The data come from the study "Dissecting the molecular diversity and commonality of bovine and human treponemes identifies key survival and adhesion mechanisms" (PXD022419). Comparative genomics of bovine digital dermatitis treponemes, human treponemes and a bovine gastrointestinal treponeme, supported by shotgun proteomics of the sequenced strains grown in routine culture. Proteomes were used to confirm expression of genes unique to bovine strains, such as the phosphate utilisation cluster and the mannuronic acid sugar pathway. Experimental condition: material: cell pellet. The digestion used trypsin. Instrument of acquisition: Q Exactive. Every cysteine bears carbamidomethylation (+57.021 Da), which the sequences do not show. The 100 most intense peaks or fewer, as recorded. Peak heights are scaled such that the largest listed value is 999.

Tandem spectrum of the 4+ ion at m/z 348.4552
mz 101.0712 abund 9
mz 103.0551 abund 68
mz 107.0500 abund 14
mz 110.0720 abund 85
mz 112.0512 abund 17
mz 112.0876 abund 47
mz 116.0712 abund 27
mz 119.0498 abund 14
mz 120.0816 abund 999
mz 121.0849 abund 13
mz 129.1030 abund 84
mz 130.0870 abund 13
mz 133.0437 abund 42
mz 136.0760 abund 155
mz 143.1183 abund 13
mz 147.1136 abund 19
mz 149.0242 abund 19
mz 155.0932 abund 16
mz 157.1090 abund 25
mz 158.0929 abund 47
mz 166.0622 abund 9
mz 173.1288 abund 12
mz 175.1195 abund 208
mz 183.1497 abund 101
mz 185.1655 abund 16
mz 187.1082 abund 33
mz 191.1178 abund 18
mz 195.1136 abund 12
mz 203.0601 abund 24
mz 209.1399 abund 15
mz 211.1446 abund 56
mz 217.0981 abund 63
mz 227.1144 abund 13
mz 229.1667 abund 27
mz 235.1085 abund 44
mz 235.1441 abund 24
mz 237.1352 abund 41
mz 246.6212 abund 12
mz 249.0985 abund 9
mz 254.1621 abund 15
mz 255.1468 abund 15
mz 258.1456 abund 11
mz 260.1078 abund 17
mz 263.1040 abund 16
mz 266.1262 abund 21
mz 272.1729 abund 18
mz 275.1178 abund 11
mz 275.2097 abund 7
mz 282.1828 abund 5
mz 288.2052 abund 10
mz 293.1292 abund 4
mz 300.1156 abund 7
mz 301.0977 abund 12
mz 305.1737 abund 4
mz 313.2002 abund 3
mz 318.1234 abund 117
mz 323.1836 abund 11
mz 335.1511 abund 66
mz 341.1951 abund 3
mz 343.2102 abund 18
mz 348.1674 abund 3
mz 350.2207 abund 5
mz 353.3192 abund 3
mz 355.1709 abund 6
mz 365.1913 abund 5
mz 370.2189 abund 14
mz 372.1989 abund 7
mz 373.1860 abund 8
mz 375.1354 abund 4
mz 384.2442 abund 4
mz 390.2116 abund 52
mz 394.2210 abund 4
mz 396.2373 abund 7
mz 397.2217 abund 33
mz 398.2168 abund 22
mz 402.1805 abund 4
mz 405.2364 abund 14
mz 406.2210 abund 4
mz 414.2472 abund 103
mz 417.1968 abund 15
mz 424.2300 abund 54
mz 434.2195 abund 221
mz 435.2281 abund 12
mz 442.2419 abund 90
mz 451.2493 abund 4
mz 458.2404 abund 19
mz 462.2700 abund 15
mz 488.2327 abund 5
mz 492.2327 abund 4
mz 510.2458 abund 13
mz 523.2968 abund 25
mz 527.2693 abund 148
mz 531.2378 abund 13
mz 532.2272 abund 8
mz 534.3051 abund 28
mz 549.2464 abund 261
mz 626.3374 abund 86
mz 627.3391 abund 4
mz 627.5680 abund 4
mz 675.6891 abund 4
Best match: RPSTIPLVHQSR, 0.99
Modifications: none; Monoisotopic mass: 1389.7841 Da; Share of listed intensity explained: 26%; Backbone bonds with an ion: 8 of 11; Residues the ladder does not order: R1-P2, I5-P6, Q10-S11
What each peak is:
175.1195	y1
390.2116	y3
527.2693	y4
626.3374	y5
370.2189	y6++
254.1621	b2
341.1951	b3
442.2419	b4
157.1090	y1-H2O
158.0929	y1-NH3
372.1989	y3-H2O
373.1860	y3-NH3
510.2458	y4-NH3
237.1352	b2-NH3
323.1836	b3-H2O
424.2300	b4-H2O
313.2002	a3
414.2472	a4
350.2207	int(LVH)
365.1913	int(VHQ)
101.0712	Imm-Q
110.0720	Imm-H
112.0876	Imm-R-NH3
627.3391	y5 iso1